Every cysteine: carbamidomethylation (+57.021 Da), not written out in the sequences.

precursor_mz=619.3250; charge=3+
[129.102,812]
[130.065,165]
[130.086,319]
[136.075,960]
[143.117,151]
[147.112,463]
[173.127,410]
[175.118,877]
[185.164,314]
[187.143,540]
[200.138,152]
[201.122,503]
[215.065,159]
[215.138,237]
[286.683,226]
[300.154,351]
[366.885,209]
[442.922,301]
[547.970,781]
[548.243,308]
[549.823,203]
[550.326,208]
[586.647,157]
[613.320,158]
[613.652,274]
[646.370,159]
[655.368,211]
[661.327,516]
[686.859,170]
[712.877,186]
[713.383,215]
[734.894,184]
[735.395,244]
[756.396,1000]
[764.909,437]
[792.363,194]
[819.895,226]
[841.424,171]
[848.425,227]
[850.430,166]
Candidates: {"[Acetyl]-GDISDLDRQIEQLRR": 0.90}
Theoretical neutral mass: 1854.9548 Da | Precursor error: -0.9 ppm | Backbone bonds with an ion: 5 of 14 | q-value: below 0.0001 | Protein match: Serine/threonine-protein phosphatase (PPP4C, A0A671U7N6) | Protein positions: 6-20 | Measured neutral mass: 1854.953 Da
Ions assigned: y_1+ 175.118 | b_2+ 215.065 | y_4++ 286.683 | a_3+ 300.154 | y_13+++ 547.970 | y_8++ 549.823 | y_8++ iso1 550.326 | precursor-H2O+++ 613.320 | precursor-NH3+++ 613.652 | y_10-NH3++ 655.368 | y_11-NH3++ 712.877 | y_11-NH3++ iso1 713.383 | y_12-NH3++ 756.396 | y_12++ 764.909 | b_14++ 841.424

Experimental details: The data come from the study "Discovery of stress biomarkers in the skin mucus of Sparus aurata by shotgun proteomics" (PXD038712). The sample under study is from Sparus aurata. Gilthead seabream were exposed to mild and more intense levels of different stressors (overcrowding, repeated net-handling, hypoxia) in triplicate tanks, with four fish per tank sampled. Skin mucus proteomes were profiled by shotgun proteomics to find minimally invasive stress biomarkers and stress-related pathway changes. Protease used: trypsin. The experiment used Q Exactive as its mass spectrometer.